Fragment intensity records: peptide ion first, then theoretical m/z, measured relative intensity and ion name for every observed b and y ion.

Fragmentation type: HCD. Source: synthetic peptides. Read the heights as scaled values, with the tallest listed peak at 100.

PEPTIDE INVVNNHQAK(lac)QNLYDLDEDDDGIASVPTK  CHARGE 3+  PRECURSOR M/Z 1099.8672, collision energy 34
345.213 100 [y3]
228.134 60 [b2]
327.203 36 [b3]
1190.628 20 [b10]
990.512 18 [b9]
147.113 16 [y1]
602.351 16 [y6]
248.160 13 [y2]
772.456 11 [y8]
919.474 11 [b8]
444.282 11 [y4]
531.314 11 [y5]
716.868 10 [b12++]
791.416 10 [b7]
1361.607 9 [y13]
1432.729 8 [b12]
1318.686 8 [b11]
1474.691 7 [y14]
773.410 7 [b13++]
1002.510 6 [y10]
1246.580 6 [y12]
426.271 6 [b4]
887.483 5 [y9]
1117.537 5 [y11]
659.847 5 [b11++]
1589.718 5 [y15]
1752.781 4 [y16]
595.817 2 [b10++]

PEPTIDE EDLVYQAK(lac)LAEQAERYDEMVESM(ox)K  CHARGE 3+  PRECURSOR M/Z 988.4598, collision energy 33
245.077 100 [b2]
358.161 66 [b3]
147.113 30 [y1]
381.180 27 [y3]
1108.514 17 [y18++]
294.148 16 [y2]
510.223 15 [y4]
1172.543 13 [y19++]
1072.996 11 [y17++]
1254.075 10 [y20++]

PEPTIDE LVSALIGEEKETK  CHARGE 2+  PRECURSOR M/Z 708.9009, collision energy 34
933.489 100 [y8]
1117.610 63 [y10]
634.341 28 [y5]
300.192 27 [b3]
505.298 23 [y4]
147.113 18 [y1]
371.229 8 [b4]
248.160 4 [y2]
213.160 4 [b2]
484.313 3 [b5]

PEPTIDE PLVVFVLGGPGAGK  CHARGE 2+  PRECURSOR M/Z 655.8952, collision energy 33
211.144 100 [b2]
310.213 67 [b3]
902.509 56 [y10]
543.289 51 [y7]
1001.578 47 [y11]
656.373 39 [y8]
429.246 32 [y5]
755.441 28 [y9]
1100.646 27 [y12]
486.267 22 [y6]
409.281 19 [b4]
556.349 13 [b5]
655.418 10 [b6]
204.134 8 [y2]
1213.730 6 [y13]
275.171 5 [y3]
147.113 4 [y1]
332.193 2 [y4]